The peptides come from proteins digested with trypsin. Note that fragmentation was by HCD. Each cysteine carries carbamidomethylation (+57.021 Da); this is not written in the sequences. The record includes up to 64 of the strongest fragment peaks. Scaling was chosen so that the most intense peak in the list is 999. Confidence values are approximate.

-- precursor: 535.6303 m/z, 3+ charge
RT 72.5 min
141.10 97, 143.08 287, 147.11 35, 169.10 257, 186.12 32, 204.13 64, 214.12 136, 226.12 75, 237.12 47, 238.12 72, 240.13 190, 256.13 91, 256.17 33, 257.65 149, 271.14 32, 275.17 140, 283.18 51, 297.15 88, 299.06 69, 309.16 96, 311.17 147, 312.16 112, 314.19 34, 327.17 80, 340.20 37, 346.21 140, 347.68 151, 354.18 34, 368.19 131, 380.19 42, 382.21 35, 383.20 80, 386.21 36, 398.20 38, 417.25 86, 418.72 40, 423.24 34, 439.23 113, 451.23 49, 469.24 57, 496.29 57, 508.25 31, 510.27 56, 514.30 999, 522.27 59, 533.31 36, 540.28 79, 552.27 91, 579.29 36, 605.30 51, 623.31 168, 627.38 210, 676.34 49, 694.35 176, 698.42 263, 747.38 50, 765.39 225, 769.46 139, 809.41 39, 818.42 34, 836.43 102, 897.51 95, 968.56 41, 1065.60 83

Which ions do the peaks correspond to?
141.10 int. AP-CO
143.08 b2
147.11 y1
169.10 int. AP
186.12 a3
204.13 y2
214.12 b3
226.12 int. PAG
238.12 int. PAS-H2O
240.13 int. AAP
256.13 int. PAS
256.17 int. AAL
257.65 y6(2+)
271.14 int. AGAA
275.17 y3
283.18 a4
297.15 int. APAG
311.17 b4
314.19 y7(2+)
327.17 int. APAS
346.21 y4
368.19 int. PAGAA
382.21 b5
417.25 y5
439.23 int. PAGAAA
451.23 b6-H2O
469.24 b6
514.30 y6
522.27 b7-H2O
533.31 y13(2+)
540.28 b7
627.38 y7
698.42 y8
747.38 b10-H2O
765.39 b10
769.46 y9
818.42 b11-H2O
836.43 b11
897.51 y11
968.56 y12
1065.60 y13

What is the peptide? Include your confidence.
AAAPASAPAGAAALPAAAGK
Estimated confidence: 0.99
Alternatives: none in contention

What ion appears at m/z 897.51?
It is y11 at m/z 897.51: the last 11 residues (GAAALPAAAGK), charge 1+.

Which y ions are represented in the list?
y1, y2, y3, y4, y5, y6, y7, y8, y9, y11, y12 and y13.